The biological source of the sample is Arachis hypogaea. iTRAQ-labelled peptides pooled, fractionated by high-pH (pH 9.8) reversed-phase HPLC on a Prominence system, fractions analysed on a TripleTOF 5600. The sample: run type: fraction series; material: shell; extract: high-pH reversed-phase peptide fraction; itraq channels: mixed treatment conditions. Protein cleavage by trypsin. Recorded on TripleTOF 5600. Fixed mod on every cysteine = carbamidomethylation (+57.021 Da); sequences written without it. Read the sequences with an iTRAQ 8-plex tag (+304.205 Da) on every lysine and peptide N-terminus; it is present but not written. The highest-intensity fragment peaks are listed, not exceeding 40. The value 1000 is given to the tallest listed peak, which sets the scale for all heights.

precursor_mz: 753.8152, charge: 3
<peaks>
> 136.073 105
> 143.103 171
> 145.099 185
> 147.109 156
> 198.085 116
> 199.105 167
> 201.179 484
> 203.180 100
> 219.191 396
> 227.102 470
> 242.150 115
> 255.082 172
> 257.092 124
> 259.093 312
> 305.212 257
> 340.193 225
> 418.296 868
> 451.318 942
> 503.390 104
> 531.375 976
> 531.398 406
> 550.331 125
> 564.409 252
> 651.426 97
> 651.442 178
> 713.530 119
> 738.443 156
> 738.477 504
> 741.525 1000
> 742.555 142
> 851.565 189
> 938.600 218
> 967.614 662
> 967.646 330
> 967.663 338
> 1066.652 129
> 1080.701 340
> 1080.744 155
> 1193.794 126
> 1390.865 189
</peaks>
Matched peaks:
451.318,y1
564.409,y2
651.442,y3
738.477,y4
851.565,y5
938.600,y6
1066.652,y7
418.296,b1
531.375,b2
741.525,b4
967.614,b6
1080.701,b7
1193.794,b8
1390.865,b10-H2O
503.390,a2
713.530,a4
242.150,int. LQ
340.193,int. LPE
550.331,int. PLPEL
Shortlist:
1. LLPLPELLQSISSIK, firm
Elemental formula: C91[13C]14H183N23[15N]2O28
Calculated monoisotopic mass: 2258.4075 Da
Matched intensity: 60%
Bond coverage: 12 of 14
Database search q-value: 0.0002
Stretches of unproven order: P3-L4, P5-E6